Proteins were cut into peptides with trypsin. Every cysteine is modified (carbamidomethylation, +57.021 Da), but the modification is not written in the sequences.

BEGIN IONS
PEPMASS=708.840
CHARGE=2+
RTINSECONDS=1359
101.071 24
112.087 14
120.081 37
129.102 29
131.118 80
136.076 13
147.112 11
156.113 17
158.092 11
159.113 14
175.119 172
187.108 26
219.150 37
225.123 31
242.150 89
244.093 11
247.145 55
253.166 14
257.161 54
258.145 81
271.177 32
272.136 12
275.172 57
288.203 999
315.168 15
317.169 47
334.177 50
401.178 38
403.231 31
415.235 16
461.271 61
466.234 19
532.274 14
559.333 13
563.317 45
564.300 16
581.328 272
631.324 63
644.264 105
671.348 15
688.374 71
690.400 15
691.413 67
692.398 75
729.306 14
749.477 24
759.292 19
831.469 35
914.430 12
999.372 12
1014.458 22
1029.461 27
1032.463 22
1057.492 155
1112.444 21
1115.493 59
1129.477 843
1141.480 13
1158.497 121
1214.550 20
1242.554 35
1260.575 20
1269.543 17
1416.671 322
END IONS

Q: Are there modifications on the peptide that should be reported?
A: No, none.

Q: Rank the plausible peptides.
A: LQEDQDERDLR - firm, 99%

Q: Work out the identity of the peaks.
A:
immonium Q: 101.071
immonium R-NH3: 112.087
y1-NH3: 158.092
y1: 175.119
b2-NH3: 225.123
b2: 242.150
int DQ: 244.093
y2-NH3: 271.177
int RD: 272.136
y2: 288.203
int DER: 401.178
y3: 403.231
y7++: 466.234
y4: 559.333
y5-NH3: 671.348
y5: 688.374
b6: 729.306
y7-NH3: 914.430
b8: 1014.458
y8-NH3: 1029.461
b9-NH3: 1112.444
b9: 1129.477
y9-NH3: 1158.497
b10: 1242.554
p: 1416.671

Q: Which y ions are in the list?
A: y1, y2, y3, y4, y5 and y7.

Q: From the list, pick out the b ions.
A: b2, b6, b8, b9 and b10.

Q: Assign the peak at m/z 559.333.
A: Peak m/z 559.333 -> y4: the last 4 residues (RDLR), charge 1+.